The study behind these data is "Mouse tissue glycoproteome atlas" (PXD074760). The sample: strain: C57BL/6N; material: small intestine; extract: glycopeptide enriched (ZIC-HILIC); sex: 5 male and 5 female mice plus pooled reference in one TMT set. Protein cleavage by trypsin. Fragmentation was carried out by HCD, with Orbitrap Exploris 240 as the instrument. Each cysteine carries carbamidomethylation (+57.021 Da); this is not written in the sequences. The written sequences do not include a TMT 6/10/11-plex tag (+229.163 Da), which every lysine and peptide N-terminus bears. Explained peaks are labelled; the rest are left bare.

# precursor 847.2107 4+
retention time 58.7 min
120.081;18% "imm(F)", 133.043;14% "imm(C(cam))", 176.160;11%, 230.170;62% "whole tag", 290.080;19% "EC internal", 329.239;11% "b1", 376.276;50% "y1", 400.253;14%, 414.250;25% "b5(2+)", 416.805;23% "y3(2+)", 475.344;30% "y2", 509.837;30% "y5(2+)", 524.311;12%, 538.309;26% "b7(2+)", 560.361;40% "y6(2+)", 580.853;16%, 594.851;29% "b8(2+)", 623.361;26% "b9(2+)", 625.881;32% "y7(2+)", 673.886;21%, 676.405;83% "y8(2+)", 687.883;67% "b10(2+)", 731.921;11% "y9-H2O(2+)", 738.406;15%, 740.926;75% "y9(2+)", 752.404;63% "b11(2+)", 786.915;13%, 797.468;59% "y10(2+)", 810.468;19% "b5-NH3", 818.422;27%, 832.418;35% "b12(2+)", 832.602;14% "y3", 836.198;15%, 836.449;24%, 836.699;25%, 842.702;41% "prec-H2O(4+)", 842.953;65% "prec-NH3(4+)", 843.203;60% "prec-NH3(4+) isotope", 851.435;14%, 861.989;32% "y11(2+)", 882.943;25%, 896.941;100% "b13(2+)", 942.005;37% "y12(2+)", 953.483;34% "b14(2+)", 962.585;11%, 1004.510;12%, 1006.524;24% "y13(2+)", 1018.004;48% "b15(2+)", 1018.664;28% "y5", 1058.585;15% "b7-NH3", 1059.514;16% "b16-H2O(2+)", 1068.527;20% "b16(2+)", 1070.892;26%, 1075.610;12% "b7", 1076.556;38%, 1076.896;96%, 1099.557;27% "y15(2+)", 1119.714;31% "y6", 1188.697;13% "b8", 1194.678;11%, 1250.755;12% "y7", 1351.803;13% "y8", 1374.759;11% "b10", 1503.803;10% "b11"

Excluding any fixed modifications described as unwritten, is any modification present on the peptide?
No modification to report.

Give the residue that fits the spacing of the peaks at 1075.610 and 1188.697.
Observed 113.087, residue mass 113.084, matched to leucine or isoleucine (L/I).

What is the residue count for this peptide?
Residue count: 23.

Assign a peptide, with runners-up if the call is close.
  VVRNEFTLGEECELETMTGEKVK	very strong

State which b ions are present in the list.
b1, b5, b7, b8, b9, b10, b11, b12, b13, b14, b15 and b16.

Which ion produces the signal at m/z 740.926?
Identity of m/z 740.926: y9(2+) - the last 9 residues (ETMTGEKVK), charge 2+.

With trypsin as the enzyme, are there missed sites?
Missed cleavages: 2; C-terminal to R3 and K21.